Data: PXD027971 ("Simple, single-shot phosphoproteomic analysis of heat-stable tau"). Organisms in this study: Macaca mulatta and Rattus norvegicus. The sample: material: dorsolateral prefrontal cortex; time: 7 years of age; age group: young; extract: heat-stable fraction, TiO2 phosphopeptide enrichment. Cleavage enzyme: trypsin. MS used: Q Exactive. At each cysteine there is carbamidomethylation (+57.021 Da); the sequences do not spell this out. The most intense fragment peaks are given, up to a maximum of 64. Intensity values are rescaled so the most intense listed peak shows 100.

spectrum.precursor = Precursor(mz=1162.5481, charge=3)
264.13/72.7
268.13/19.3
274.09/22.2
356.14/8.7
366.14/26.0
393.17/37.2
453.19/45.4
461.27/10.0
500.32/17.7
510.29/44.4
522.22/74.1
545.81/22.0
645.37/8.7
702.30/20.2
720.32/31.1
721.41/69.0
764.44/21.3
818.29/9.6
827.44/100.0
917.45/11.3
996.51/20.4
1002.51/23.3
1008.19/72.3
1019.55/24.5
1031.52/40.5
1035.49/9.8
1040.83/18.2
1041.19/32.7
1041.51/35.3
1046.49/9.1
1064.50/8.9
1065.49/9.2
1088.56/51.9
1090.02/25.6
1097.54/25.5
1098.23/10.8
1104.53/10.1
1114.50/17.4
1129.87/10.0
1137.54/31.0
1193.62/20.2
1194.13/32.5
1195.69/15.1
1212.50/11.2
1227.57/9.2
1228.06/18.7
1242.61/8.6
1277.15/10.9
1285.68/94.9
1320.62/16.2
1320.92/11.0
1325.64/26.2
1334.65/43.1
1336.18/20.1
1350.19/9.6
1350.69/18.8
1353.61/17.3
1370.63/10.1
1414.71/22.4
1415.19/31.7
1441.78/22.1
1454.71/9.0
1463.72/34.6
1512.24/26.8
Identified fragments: 268.13 [b3-H2O]; 356.14 [internal PEE]; 453.19 [internal PPEE]; 510.29 [y10++]; 545.81 [y11++]; 720.32 [b7-H2O]; 721.41 [y14++]; 764.44 [y7]; 827.44 [y16++]; 996.51 [y20-H3PO4++]; 1019.55 [y10]; 1088.56 [y22-H3PO4++]; 1129.87 [prec-H3PO4+++]; 1137.54 [y22++]; 1193.62 [y24-H3PO4++]; 1194.13 [y24-H3PO4++ iso1]; 1212.50 [b11]; 1242.61 [y24++]; 1277.15 [y25-H3PO4++]; 1325.64 [y26-H3PO4++]; 1441.78 [y14]; 1454.71 [y28-H3PO4++]
Rank 1: TPSPPEEPS[Phospho]PLPSPT[Phospho]ASPN[Deamidated]HTLAPASPAPARPR, highly likely
Precursor error: +4.6 ppm; Explained intensity: 38%; Order taken from the database: T1-S9, P10-L11, P12-S17, P18-N19, H20-L22, P24-S26, P27-R33